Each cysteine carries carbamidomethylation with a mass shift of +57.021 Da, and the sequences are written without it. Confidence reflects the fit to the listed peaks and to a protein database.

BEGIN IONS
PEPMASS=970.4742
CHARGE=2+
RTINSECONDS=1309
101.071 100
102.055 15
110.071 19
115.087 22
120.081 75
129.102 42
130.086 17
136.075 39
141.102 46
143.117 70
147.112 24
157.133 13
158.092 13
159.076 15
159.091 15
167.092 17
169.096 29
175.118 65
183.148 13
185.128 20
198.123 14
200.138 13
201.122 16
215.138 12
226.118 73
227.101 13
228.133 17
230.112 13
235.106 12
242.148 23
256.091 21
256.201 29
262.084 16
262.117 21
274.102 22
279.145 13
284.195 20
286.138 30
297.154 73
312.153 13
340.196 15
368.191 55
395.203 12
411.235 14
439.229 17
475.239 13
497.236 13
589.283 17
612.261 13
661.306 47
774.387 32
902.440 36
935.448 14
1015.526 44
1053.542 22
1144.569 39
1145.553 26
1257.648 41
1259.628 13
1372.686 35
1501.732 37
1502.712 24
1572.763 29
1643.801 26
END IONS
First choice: APQAAEDLELQLGENWR, 99%
Modifications: none
Molecular formula: C84H130N24O29
Precursor error: -5.0 ppm
Matched intensity: 50%
Neutral mass: 1938.934 Da
Order taken from the database: A1-P2, G13-E14, N15-W16
Matched peaks: 175.118 [y1], 475.239 [y3], 661.306 [y5], 774.387 [y6], 902.440 [y7], 1015.526 [y8], 1144.569 [y9], 1257.648 [y10], 1372.686 [y11], 1501.732 [y12], 1572.763 [y13], 1643.801 [y14], 169.096 [b2], 297.154 [b3], 368.191 [b4], 439.229 [b5], 158.092 [y1-NH3], 279.145 [b3-H2O], 141.102 [a2], 340.196 [a4], 411.235 [a5], 497.236 [internal PQAAE], 612.261 [internal PQAAED], 101.071 [immonium Q], 102.055 [immonium E], 159.091 [immonium W]

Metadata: Enzymatic digestion was performed using trypsin. Instrument and fragmentation method: Q Exactive HF, HCD.